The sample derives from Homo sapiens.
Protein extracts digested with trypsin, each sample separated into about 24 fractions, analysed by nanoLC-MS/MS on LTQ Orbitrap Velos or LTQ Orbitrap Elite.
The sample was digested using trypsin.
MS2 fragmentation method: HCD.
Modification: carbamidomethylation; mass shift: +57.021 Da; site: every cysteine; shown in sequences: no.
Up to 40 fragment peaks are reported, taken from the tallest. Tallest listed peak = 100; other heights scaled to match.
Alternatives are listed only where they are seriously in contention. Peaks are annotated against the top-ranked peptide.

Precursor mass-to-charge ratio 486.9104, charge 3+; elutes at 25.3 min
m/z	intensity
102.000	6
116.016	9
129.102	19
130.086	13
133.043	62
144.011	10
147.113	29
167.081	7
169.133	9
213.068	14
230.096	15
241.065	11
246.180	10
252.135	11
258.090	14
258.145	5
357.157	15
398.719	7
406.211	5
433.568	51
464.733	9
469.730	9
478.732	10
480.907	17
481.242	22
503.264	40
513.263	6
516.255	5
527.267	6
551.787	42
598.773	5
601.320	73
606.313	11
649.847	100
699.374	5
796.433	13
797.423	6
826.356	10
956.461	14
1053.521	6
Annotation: 649.847 y(12)^2, 601.320 y(11)^2, 133.043 a(1), 433.568 y(12)^3, 551.787 y(10)^2, 503.264 y(4), 147.113 y(1), 481.242 parent-H2O^3+i, 129.102 y(1)-H2O, 480.907 parent-H2O^3, 357.157 b(3), 230.096 a(2), 956.461 b(9), 258.090 b(2), 130.086 y(1)-NH3, 252.135 y(4)^2, 478.732 b(9)^2, 246.180 y(2), 826.356 b(8)-NH3, 469.730 b(9)-H2O^2, 1053.521 b(10), 406.211 y(3)
Rank 1: CPVGRGESLPCVK
Confidence: 0.99
Mods: only the fixed ones
Chemical formula: C60H103N19O19S2
Calculated mass: 1457.7119 Da
Share of listed intensity explained: 80%
Bond coverage: 7 of 12
Source protein: Integrin alpha-1 (ITGA1, P56199)
Position in protein: 82-94
Protein's organism: Homo sapiens
Neutral mass: 1457.709 Da
Residues whose order the peaks leave open: G4-L9